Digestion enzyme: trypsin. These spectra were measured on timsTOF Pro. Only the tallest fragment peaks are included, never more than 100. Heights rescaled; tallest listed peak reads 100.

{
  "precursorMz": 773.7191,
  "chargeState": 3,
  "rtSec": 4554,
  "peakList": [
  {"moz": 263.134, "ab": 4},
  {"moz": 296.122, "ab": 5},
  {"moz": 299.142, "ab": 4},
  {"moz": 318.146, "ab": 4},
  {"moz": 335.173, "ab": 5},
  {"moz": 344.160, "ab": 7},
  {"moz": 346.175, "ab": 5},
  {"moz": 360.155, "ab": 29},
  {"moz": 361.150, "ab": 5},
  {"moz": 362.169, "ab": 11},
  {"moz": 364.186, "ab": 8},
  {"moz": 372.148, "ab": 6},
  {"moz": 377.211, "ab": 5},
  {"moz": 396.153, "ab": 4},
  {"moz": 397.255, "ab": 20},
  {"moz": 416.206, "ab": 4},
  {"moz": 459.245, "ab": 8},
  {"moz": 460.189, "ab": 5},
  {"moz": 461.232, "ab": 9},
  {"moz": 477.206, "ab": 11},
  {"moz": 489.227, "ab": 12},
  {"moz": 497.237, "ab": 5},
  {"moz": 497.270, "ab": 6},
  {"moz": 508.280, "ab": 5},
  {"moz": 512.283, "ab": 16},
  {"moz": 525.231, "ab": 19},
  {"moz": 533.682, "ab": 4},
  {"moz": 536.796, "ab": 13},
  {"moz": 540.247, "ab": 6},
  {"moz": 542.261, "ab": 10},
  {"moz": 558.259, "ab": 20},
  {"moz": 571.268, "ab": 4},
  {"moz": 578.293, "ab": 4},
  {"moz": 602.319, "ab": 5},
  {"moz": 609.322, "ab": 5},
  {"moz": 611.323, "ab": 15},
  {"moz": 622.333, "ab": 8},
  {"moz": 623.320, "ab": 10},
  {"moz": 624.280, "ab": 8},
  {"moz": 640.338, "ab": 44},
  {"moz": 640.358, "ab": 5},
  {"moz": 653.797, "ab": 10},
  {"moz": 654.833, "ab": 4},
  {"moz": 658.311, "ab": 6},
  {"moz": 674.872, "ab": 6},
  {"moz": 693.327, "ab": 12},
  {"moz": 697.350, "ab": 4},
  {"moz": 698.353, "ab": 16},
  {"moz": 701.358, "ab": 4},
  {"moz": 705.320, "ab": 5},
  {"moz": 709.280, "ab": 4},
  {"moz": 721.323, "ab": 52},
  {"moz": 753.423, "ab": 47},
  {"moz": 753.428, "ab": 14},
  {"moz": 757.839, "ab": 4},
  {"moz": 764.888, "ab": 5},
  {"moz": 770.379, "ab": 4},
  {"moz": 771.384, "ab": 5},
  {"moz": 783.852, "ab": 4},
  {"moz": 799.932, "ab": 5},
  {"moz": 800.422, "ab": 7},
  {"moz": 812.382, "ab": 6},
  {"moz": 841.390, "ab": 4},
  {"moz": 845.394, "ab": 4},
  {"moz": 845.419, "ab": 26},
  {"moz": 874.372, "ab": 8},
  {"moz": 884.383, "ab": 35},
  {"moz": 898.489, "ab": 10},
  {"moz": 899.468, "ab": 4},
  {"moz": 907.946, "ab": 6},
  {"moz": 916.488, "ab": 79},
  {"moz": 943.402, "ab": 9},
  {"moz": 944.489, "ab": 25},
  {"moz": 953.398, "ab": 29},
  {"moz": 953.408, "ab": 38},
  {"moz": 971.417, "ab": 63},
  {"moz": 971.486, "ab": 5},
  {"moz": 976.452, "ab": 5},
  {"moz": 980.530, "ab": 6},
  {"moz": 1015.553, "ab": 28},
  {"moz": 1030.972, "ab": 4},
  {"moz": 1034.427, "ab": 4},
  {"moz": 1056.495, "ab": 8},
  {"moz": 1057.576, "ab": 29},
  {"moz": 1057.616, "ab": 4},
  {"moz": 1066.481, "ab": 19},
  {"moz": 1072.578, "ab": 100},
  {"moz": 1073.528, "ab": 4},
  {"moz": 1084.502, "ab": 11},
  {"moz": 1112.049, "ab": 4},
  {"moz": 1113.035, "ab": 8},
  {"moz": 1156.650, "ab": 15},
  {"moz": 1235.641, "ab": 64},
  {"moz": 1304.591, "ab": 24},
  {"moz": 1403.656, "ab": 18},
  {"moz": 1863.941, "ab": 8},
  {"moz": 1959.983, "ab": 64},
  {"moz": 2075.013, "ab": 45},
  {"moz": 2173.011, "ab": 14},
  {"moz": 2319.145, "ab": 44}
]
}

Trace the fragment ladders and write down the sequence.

At charge 3+, a precursor m/z of 773.7191 gives a neutral mass of 2318.135 Da.

y ladder, starting at 19.018 for water plus a proton, read from the C-terminus:
y 397.255: +378.237 = unidentified residues
y 512.283: +115.028 = D
y 640.338: +128.055 = Q
y 753.423: +113.085 = L/I
y 916.488: +163.065 = Y
y 1015.553: +99.065 = V
y 1072.578: +57.025 = G
y 1235.641: +163.063 = Y
y 1959.983: +724.342 = unidentified residues
y 2075.013: +115.030 = D
Subtracting the last y ion from MH+: 244.13 = maybe F + P, or L/I + M; order not shown

Reading the b ions from the N-terminus, with a proton (1.007) as the start:
b 360.155: +359.148 = unidentified residues
b 558.259: +198.104 = maybe P + T; order not shown
b 721.323: +163.064 = Y
b 884.383: +163.060 = Y
b 971.417: +87.034 = S
b 1084.502: +113.085 = L/I
b 1304.591: +220.089 = maybe G + Y; order not shown
b 1403.656: +99.065 = V

Sequence with mass gaps: <244.13>D<198.104>YYSLYGVYLQD<378.237>. L is written for L/I.

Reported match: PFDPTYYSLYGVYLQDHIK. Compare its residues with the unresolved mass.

PF weighs 244.121, for the gap of 244.13.
PT weighs 198.100, for the gap of 198.104.
HIK weighs 378.238, for the gap of 378.237.
Peptide mass: 2318.126 Da (calculated).

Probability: 0.99
Fragment annotation: 1072.58 = y9+ | 916.49 = y7+ | 1235.64 = y10+ | 1959.98 = y16+ | 971.42 = b8+ | 721.32 = b6+ | 753.42 = y6+ | 2075.01 = y17+ | 2319.15 = p+ | 640.34 = y5+ | 953.41 = b8-H2O+ | 884.38 = b7+ | 360.16 = b3+ | 1015.55 = y8+ | 1304.59 = b11+ | 558.26 = b5+ | 397.26 = y3+ | 1066.48 = b9-H2O+ | 525.23 = int. PTYY | 1403.66 = b12+ | 512.28 = y4+ | 2173.01 = b18+ | 536.80 = y9++ | 693.33 = a6+ | 362.17 = int. PTY | 1084.50 = b9+ | 623.32 = y5-NH3+ | 898.49 = y7-H2O+ | 622.33 = y5-H2O+ | 364.19 = int. YSL | 344.16 = int. PTY-H2O | 674.87 = y11++ | 540.25 = b5-H2O+ | 971.49 = y16-H2O++ | 609.32 = y10-H2O++ | 508.28 = y8++ | 346.18 = int. YSL-H2O | 377.21 = y6++ | 899.47 = y7-NH3+